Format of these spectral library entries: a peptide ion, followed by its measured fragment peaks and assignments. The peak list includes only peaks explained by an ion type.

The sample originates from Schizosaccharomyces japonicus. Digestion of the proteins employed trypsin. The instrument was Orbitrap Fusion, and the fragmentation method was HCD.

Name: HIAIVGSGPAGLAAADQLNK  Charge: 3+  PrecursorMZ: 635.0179
251.149	12 b2
435.270	15 b4
452.260	15 b10++
480.766	39 b11++
534.341	16 b5
537.310	14 b12++
591.359	16 b6
617.330	32 y5
688.362	51 y6
717.404	20 b8-H2O
735.417	62 b8
759.401	81 y7
830.438	100 y8
903.510	16 b10
943.525	19 y9
960.523	76 b11
1000.545	33 y10
Assignment confidence: 0.99

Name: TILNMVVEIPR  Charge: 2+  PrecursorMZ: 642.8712
187.144	55 a2
215.138	39 b2
228.134	11 internal LN
255.146	5 y2-NH3
272.171	13 y2
328.222	7 b3
359.176	7 internal LNM
385.255	13 y3
442.265	7 b4
458.241	4 internal LNMV
514.299	26 y4
573.304	9 b5
613.368	88 y5
712.435	71 y6
843.476	59 y7
940.484	8 y8-NH3
957.519	88 y8
1053.579	8 y9-NH3
1070.601	100 y9
Assignment confidence: 0.99